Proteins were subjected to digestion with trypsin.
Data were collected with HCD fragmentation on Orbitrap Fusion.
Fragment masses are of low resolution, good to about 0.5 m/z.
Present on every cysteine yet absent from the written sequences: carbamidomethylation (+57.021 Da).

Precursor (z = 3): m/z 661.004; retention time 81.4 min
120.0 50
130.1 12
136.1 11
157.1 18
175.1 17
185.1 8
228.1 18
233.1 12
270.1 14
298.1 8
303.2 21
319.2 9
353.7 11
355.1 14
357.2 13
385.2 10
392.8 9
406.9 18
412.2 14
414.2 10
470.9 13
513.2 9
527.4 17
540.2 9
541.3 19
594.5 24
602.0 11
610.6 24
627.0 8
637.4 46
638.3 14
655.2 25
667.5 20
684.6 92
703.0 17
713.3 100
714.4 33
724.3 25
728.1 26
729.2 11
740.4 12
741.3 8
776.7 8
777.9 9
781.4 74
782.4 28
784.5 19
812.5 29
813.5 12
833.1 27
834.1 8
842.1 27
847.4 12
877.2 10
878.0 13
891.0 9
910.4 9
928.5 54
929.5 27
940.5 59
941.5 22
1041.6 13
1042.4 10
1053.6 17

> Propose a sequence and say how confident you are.
#1 RIDGVGDVQLFGSPYAMR - firm

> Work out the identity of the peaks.
120.0: Imm-F | 136.1: Imm-Y | 175.1: y1 | 319.2: y5++ | 357.2: a3 or b7++ | 385.2: b3 | 406.9: b8++ | 470.9: b9++ | 527.4: b10++ | 540.2: y4 | 541.3: b5 | 637.4: y5 | 638.3: y5 isotope | 655.2: parent-H2O+++ | 713.3: b7 | 714.4: b7 isotope | 724.3: y6 | 781.4: y7 | 782.4: y7 isotope | 812.5: b8 | 813.5: b8 isotope | 910.4: y8-H2O | 928.5: y8 | 929.5: y8 isotope | 940.5: b9 | 941.5: b9 isotope | 1041.6: y9 | 1042.4: y9 isotope | 1053.6: b10

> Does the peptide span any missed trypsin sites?
Total missed: 1 (after R1).

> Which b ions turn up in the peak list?
b3, b5, b7, b8, b9 and b10.

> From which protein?
Efflux pump membrane transporter (HKX05_05585, A0A7Y7UR41, Sphingomonas sanguinis), residues 168 to 185; the same sequence is also encoded elsewhere (other genes: 4).

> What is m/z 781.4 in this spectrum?
The signal at m/z 781.4 is annotated y7: the last 7 residues (GSPYAMR), charge 1+.